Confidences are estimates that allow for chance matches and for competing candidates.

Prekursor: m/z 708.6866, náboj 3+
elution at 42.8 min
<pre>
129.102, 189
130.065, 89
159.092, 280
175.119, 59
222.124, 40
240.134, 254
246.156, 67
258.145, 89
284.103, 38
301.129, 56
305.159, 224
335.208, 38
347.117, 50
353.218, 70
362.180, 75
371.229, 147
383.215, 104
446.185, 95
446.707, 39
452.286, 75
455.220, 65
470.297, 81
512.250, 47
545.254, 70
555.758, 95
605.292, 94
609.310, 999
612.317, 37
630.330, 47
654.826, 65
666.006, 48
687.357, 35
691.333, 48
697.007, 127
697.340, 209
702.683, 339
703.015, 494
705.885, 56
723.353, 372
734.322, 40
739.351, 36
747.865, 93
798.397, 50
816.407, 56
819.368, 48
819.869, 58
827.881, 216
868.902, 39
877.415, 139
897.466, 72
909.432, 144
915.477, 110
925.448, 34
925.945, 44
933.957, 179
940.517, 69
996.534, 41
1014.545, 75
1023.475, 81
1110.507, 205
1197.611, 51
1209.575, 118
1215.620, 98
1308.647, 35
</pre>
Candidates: {"EKLVC[+57.0215]WVVSNWNPEHAR": "near certain"}
Elemental formula: C95H142N28O26S
Error: +0.4 ppm
Intensity explained: 86%
Bonds covered: 14 of 16
Neutral mass: 2123.038 Da
Stretches of unproven order: E1-K2, P13-E14
Ions assigned: y5 = 609.310, parent-NH3+++ = 703.015, y6 = 723.353, parent-H2O+++ = 702.683, imm(W) = 159.092, b2-H2O = 240.134, y5++ = 305.159, y13++ = 827.881, y9 = 1110.507, y15++ = 933.957, b3 = 371.229, y7 = 909.432, y14++ = 877.415, y10 = 1209.575, b7 = 915.477, y3 = 383.215, b10 = 1215.620, y9++ = 555.758, VC[+57.0215]W internal = 446.185, y10++ = 605.292, y12++ = 747.865, b2 = 258.145, y8 = 1023.475, b4 = 470.297, y6++ = 362.180, b4-H2O = 452.286, b8 = 1014.545, b7-H2O = 897.466, b3-H2O = 353.218, VC[+57.0215]WV internal = 545.254, y2 = 246.156, y7++ = 455.220, y11++ = 654.826, y1 = 175.119, y13-NH3++ isotope = 819.869, NW internal = 301.129, b6 = 816.407, b10-H2O = 1197.611, C[+57.0215]W internal = 347.117, b6-H2O = 798.397, y13-NH3++ = 819.368, b5 = 630.330, y15-NH3++ isotope = 925.945, b8-H2O = 996.534, y14-NH3++ = 868.902, y7-NH3++ = 446.707, b5-H2O = 612.317, y12-NH3++ = 739.351, y11 = 1308.647, y15-NH3++ = 925.448

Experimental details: Recorded for this sample: run type: standard. Fragmentation by HCD. Source: synthetic peptides.